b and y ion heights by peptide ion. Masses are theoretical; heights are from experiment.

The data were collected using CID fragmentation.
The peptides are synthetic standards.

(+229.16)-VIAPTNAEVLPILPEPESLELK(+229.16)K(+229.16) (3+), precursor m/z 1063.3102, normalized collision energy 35
BEGIN PEAKS
329.239 60 = b1
376.276 160 = y1
423.812 30 = y3^2
442.323 120 = b2
488.334 20 = y4^2
513.360 589 = b3
544.876 60 = y5^2
588.392 80 = y6^2
610.413 60 = b4
652.913 70 = y7^2
701.440 330 = y8^2
711.460 110 = b5
733.534 70 = y2
765.961 90 = y9^2
814.487 999 = y10^2
825.503 90 = b6
846.618 70 = y3
871.029 310 = y11^2
896.540 50 = b7
927.571 90 = y12^2
975.660 689 = y4
976.098 490 = y13^2
1025.583 290 = b8
1032.640 390 = y14^2
1082.174 40 = y15^2
1088.744 70 = y5
1124.651 250 = b9
1146.695 30 = y16^2
1175.776 70 = y6
1182.214 60 = y17^2
1237.735 490 = b10
1239.235 140 = y18^2
1289.759 30 = y19^2
1304.819 20 = y7
1338.285 140 = y20^2
1373.804 140 = y21^2
1401.872 250 = y8
1406.827 130 = b22^2
1430.346 90 = y22^2
1447.872 130 = b12
1530.914 80 = y9
1560.956 70 = b13
1627.967 779 = y10
1741.051 90 = y11
1787.052 30 = b15
1854.135 30 = y12
1951.188 190 = y13
END PEAKS

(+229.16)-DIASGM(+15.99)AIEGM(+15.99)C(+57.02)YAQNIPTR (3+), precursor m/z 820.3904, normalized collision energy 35
BEGIN PEAKS
373.219 999 = y3
486.303 190 = y4
529.318 95 = b3
600.346 238 = y5
616.350 48 = b4
663.800 95 = y11^2
673.372 95 = b5
728.405 238 = y6
784.863 95 = y13^2
799.442 238 = y7
891.444 95 = b7
962.505 48 = y8
1004.528 285 = b8
1057.987 48 = y19^2
1133.571 238 = b9
1326.593 48 = y11
END PEAKS

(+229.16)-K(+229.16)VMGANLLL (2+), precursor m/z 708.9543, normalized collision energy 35
BEGIN PEAKS
473.301 30 = b5^2
530.323 350 = b6^2
543.350 20 = y5
587.428 999 = b1
643.407 659 = b8^2
686.497 60 = b2
731.412 70 = y7
817.537 30 = b3
830.480 30 = y8
945.596 20 = b5
1059.639 10 = b6
1172.723 20 = b7
END PEAKS

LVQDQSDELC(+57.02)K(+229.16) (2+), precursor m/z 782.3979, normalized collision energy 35
BEGIN PEAKS
341.218 100 = b3
376.276 400 = y1
456.245 117 = b4
536.306 999 = y2
554.779 50 = y7^2
584.304 133 = b5
649.390 533 = y3
671.336 133 = b6
676.322 966 = y9^2
725.856 67 = y10^2
786.363 17 = b7
893.460 383 = y5
915.405 166 = b8
980.492 699 = y6
1028.490 266 = b9
1108.551 166 = y7
1188.520 200 = b10
1223.578 350 = y8
1351.636 17 = y9
END PEAKS

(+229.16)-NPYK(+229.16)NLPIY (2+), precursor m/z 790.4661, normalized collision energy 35
BEGIN PEAKS
344.213 160 = b1
392.218 70 = y3
481.297 70 = b4^2
505.302 10 = y4
538.319 290 = b5^2
594.861 729 = b6^2
604.329 20 = b3
618.863 30 = y8^2
619.345 30 = y5
643.387 120 = b7^2
699.929 999 = b8^2
961.587 30 = b4
976.603 30 = y6
1075.630 80 = b5
1188.714 210 = b6
1236.719 190 = y8
END PEAKS

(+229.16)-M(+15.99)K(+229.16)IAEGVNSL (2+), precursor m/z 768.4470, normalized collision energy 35
BEGIN PEAKS
333.177 50 = y3
377.206 30 = b1
489.267 30 = y5
524.317 579 = b5^2
552.828 250 = b6^2
580.348 30 = y9^2
602.362 669 = b7^2
618.309 70 = y6
659.384 879 = b8^2
689.346 180 = y7
702.900 999 = b9^2
734.464 70 = b2
802.430 40 = y8
847.548 120 = b3
918.585 160 = b4
1047.627 100 = b5
1104.649 40 = b6
1159.688 90 = y9
1203.717 130 = b7
1317.760 50 = b8
END PEAKS

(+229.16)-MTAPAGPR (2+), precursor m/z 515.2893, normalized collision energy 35
BEGIN PEAKS
175.119 180 = y1
249.145 20 = y5^2
272.172 80 = y2
329.193 80 = y3
335.188 10 = y7^2
361.211 509 = b1
400.230 80 = y4
462.258 400 = b2
497.283 999 = y5
533.295 719 = b3
568.320 280 = y6
630.348 80 = b4
669.368 949 = y7
701.385 909 = b5
758.407 959 = b6
855.460 120 = b7
END PEAKS

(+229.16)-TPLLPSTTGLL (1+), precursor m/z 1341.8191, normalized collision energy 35
BEGIN PEAKS
541.355 300 = b3
591.335 10 = y6
654.439 999 = b4
688.388 310 = y7
751.492 20 = b5
801.472 100 = y8
838.524 90 = b6
939.571 130 = b7
1011.608 539 = y10
1040.619 200 = b8
1097.640 210 = b9
1210.724 829 = b10
END PEAKS

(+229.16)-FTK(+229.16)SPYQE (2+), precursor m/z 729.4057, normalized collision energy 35
BEGIN PEAKS
276.119 10 = y2
377.239 80 = b1
439.182 10 = y3
461.792 160 = b4^2
478.286 40 = b2
510.318 20 = b5^2
536.235 60 = y4
591.850 400 = b6^2
623.267 50 = y5
655.879 999 = b7^2
835.544 80 = b3
922.576 130 = b4
980.525 70 = y6
1081.573 130 = y7
1182.692 60 = b6
END PEAKS

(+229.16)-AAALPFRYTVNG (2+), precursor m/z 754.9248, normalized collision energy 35
BEGIN PEAKS
301.207 160 = b1
355.185 20 = y6^2
372.244 150 = b2
428.719 10 = y7^2
443.282 320 = b3
478.798 100 = b7^2
553.262 40 = y5
556.366 460 = b4
560.329 40 = b8^2
569.306 60 = y10^2
604.825 90 = y11^2
610.853 140 = b9^2
653.418 90 = b5
660.387 210 = b10^2
709.363 180 = y6
717.409 999 = b11^2
800.487 70 = b6
856.431 30 = y7
953.484 440 = y8
956.588 120 = b7
1066.568 110 = y9
1119.651 10 = b8
1137.605 100 = y10
1208.642 130 = y11
1319.767 40 = b10
END PEAKS

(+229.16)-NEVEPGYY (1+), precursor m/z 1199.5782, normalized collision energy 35
BEGIN PEAKS
344.213 20 = b1
473.256 230 = b2
499.219 10 = y4
572.324 220 = b3
701.367 999 = b4
798.419 30 = b5
855.441 80 = b6
1018.504 320 = b7
END PEAKS

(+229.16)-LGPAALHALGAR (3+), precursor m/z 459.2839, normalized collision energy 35
BEGIN PEAKS
175.119 40 = y1
246.156 20 = y2
303.178 190 = y3
312.682 869 = y6^2
343.254 50 = b1
369.224 130 = y7^2
400.276 50 = b2
404.743 40 = y8^2
416.262 559 = y4
440.262 40 = y9^2
445.276 629 = b7^2
480.795 450 = b8^2
487.299 999 = y5
488.788 220 = y10^2
497.328 10 = b3
517.299 40 = y11^2
537.337 140 = b9^2
565.848 90 = b10^2
568.366 170 = b4
601.366 50 = b11^2
624.358 539 = y6
639.403 500 = b5
737.442 30 = y7
752.487 809 = b6
808.479 10 = y8
END PEAKS

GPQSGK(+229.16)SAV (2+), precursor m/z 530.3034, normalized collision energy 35
BEGIN PEAKS
276.155 12 = y3
283.140 62 = b3
370.172 86 = b4
389.237 25 = y6^2
392.729 185 = b6^2
427.194 210 = b5
436.245 222 = b7^2
453.266 506 = y7^2
471.764 999 = b8^2
501.793 210 = y8^2
633.413 99 = y4
690.435 222 = y5
777.467 555 = y6
784.451 123 = b6
871.484 25 = b7
905.525 74 = y7
END PEAKS

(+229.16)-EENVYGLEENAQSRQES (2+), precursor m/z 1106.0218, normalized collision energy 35
BEGIN PEAKS
359.213 40 = b1
460.215 20 = y8^2
488.255 80 = b2
519.252 10 = y4
602.298 120 = b3
606.284 20 = y5
645.800 10 = y11^2
674.310 10 = y12^2
701.367 170 = b4
734.343 30 = y6
805.380 999 = y7
864.430 170 = b5
919.423 50 = y8
921.452 120 = b6
924.950 20 = b14^2
926.919 10 = y16^2
988.979 50 = b15^2
1034.536 140 = b7
1048.465 60 = y9
1053.500 350 = b16^2
1163.578 190 = b8
1177.508 20 = y10
1292.621 130 = b9
1347.614 40 = y12
1406.664 80 = b10
1510.677 40 = y13
1723.788 20 = y15
END PEAKS